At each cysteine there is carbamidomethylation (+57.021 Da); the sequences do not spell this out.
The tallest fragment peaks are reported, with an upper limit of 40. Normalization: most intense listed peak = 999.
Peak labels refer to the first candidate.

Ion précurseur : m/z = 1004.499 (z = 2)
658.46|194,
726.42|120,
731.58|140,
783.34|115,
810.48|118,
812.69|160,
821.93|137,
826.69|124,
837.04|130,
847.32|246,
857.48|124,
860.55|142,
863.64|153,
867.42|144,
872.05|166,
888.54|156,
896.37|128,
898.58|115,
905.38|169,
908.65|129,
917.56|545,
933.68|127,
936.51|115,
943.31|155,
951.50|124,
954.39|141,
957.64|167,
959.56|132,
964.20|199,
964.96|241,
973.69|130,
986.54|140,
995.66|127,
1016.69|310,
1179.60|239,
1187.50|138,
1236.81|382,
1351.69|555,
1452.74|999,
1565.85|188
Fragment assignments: 658.46 (y(6)), 860.55 (y(8)), 917.56 (y(9)), 1016.69 (y(10)), 1179.60 (y(11)), 1236.81 (y(12)), 1351.69 (y(13)), 1452.74 (y(14)), 1565.85 (y(15)), 995.66 (precursor-H2O^2+)
ID: EIAEITDGYVGSDLEGIAR, near certain
Molecular formula: C86H138N22O33
Monoisotopic mass: 2006.9797 Da
Intensity explained: 46%
Backbone bonds with an ion: 9 of 18
Observed mass: 2006.983 Da
Residues the ladder does not order: E1-E4, S12-D13, L14-R19

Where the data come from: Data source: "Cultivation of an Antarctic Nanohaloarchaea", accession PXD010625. Sample details: run type: fraction series; organism: Candidatus Nanohaloarchaeum antarcticus with Halorubrum lacusprofundi (enrichment co-culture); material: cells (whole cell protein extract); extract: SDS-PAGE gel slice, in-gel trypsin digest; fraction: gel slice 95-175 kDa. Protease: trypsin. Spectra were acquired on Orbitrap Fusion Lumos. Expect fragment mass errors of up to 0.5 m/z.